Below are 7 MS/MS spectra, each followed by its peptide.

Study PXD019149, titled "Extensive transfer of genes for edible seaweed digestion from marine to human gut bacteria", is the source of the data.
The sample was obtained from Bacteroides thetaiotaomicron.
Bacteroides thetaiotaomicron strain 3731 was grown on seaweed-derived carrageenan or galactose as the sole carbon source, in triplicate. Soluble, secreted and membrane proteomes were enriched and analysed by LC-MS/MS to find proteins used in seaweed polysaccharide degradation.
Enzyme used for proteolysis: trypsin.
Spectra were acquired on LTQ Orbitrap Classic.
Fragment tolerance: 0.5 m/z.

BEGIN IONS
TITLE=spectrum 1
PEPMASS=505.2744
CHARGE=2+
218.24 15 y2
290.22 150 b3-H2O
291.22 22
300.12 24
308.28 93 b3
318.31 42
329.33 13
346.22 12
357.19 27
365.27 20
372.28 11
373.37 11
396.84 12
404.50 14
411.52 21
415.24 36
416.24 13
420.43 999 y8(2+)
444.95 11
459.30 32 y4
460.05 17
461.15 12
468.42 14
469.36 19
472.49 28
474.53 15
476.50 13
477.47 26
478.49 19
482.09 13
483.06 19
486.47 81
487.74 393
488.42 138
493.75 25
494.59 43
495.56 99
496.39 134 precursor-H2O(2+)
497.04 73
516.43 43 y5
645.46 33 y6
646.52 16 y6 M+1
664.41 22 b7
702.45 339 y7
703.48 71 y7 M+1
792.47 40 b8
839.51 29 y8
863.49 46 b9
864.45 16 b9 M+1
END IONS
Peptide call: GLHGEGLQAK
Estimated confidence: near certain
Molecular formula: C43H72N14O14 | Theoretical neutral mass: 1008.5352 Da | Precursor mass error: -1.0 ppm | Matched intensity: 61% | Cleavages seen: 8 of 9

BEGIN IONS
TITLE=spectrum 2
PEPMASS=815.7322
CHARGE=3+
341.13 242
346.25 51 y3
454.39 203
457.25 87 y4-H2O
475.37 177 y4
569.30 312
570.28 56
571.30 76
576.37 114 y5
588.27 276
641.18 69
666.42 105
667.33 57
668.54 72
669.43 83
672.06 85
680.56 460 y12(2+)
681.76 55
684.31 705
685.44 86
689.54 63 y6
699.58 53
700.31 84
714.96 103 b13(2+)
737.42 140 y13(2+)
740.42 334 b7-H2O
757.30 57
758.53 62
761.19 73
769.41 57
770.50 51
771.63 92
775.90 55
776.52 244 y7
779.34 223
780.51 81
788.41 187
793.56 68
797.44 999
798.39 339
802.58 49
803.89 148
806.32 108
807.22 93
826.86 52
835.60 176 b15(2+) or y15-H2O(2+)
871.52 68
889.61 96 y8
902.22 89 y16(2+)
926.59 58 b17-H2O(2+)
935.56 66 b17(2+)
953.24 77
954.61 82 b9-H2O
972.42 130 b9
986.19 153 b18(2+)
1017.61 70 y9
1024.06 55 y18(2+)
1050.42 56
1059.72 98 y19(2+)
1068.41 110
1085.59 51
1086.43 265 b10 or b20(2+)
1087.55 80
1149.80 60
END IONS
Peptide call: EVVADEDLTNPNMQISLTEAQK
Estimated confidence: near certain
Molecular formula: C102H169N27O40S | Theoretical neutral mass: 2444.1741 Da | Precursor mass error: +0.3 ppm | Matched intensity: 34% | Cleavages seen: 12 of 21 | From protein: Transcription termination/antitermination protein NusA (nusA, A0A943HRB5) | Residues: 68-89

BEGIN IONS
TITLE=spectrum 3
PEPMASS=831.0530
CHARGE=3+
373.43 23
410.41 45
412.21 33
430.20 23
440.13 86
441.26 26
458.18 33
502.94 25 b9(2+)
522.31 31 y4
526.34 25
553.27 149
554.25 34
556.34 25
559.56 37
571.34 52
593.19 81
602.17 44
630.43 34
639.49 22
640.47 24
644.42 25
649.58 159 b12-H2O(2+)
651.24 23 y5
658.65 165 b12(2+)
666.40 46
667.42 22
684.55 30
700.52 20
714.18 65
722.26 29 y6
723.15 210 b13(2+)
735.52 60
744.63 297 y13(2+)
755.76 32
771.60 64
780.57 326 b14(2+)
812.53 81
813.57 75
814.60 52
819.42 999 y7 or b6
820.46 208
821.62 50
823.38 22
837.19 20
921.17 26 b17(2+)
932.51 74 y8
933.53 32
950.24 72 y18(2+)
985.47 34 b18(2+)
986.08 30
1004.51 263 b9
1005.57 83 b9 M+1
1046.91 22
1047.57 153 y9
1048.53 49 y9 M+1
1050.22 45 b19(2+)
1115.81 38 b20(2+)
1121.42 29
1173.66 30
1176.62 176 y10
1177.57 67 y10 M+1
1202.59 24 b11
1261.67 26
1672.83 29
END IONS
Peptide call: YSWRPEGGAPTIEDIPAEEMDK
Estimated confidence: near certain
Molecular formula: C109H163N27O38S | Theoretical neutral mass: 2490.1373 Da | Precursor mass error: -0.1 ppm | Matched intensity: 64% | Cleavages seen: 11 of 21

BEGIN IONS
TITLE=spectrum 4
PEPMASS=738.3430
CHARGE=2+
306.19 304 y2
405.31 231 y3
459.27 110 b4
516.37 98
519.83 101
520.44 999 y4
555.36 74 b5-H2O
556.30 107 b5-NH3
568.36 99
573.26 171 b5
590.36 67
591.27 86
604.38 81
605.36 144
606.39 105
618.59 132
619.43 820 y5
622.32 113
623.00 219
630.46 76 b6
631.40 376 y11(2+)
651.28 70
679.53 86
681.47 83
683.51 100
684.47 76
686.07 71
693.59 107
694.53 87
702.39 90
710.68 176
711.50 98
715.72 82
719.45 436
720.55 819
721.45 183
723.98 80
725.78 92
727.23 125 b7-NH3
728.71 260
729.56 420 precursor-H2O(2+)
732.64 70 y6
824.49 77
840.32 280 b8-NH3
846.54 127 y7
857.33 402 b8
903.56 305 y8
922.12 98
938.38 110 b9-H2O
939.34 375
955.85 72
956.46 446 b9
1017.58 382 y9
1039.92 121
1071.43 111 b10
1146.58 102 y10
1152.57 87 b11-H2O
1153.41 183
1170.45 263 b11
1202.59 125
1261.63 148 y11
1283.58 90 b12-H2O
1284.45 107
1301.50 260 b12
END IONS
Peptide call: DVDENGNIVDVMR
Estimated confidence: near certain
Molecular formula: C59H98N18O24S | Theoretical neutral mass: 1474.6722 Da | Precursor mass error: -0.5 ppm | Matched intensity: 56% | Cleavages seen: 11 of 12 | From protein: DNA-directed RNA polymerase subunit beta' (rpoC, Q8A470) | Residues: 566-578

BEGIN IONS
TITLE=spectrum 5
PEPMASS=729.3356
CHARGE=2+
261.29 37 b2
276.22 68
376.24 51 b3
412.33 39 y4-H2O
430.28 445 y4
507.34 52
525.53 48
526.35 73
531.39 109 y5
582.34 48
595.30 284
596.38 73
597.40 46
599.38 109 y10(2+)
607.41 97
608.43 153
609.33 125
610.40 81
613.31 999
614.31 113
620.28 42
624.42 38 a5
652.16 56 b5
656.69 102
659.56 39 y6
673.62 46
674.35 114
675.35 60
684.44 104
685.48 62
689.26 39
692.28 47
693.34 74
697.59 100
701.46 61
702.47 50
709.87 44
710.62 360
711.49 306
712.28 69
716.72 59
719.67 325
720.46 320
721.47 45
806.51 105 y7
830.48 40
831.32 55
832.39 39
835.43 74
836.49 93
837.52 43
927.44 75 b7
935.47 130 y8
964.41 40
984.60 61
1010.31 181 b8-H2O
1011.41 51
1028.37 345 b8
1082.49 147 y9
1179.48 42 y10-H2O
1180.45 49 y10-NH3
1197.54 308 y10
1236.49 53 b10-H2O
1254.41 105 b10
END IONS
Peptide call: FIDFEM(ox)QTPEGK
Estimated confidence: near certain
Molecular formula: C65H96N14O22S | Theoretical neutral mass: 1456.6544 Da | Precursor mass error: +1.5 ppm | Matched intensity: 32% | Cleavages seen: 8 of 11

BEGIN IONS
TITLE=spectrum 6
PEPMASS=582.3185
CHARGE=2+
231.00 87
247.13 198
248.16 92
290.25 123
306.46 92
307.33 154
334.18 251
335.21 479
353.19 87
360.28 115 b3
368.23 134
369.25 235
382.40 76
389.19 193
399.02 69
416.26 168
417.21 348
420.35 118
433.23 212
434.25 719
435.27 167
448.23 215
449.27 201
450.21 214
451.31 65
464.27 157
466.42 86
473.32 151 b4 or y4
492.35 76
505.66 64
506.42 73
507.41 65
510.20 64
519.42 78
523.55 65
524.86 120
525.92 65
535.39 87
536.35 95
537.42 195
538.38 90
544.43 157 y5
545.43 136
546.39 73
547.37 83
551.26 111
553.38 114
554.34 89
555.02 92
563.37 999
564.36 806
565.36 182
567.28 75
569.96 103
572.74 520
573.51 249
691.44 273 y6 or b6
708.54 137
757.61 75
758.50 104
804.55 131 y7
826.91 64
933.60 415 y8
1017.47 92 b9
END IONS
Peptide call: TEEIFANVIK
Estimated confidence: very likely
Molecular formula: C53H86N12O17 | Theoretical neutral mass: 1162.6234 Da | Precursor mass error: -0.8 ppm | Matched intensity: 12% | Cleavages seen: 4 of 9 | From protein: Phosphoglycerate kinase (pgk, Q8A753) | Residues: 323-332

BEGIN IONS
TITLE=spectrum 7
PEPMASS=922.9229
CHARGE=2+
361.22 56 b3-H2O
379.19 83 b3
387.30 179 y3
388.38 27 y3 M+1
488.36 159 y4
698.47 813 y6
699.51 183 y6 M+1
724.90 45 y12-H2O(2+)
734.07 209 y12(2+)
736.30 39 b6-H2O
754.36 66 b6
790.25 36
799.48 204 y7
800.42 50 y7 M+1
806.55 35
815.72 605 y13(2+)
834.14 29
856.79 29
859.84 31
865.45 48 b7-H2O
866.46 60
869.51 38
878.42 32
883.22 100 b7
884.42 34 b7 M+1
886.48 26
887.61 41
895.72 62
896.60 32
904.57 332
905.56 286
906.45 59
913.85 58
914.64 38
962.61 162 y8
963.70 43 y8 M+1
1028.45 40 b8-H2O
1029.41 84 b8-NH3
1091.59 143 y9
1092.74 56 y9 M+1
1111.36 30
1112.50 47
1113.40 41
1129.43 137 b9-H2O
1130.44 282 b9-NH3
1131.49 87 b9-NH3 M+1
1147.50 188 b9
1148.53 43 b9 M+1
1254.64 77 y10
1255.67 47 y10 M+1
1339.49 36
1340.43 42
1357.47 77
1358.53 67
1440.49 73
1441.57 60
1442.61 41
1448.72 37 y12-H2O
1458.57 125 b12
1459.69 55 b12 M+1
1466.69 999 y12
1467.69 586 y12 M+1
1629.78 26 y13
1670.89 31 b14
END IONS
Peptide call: NTYPDYEYTPITPDR
Estimated confidence: near certain
Molecular formula: C83H117N19O29 | Theoretical neutral mass: 1843.8265 Da | Precursor mass error: +2.6 ppm | Matched intensity: 78% | Cleavages seen: 10 of 14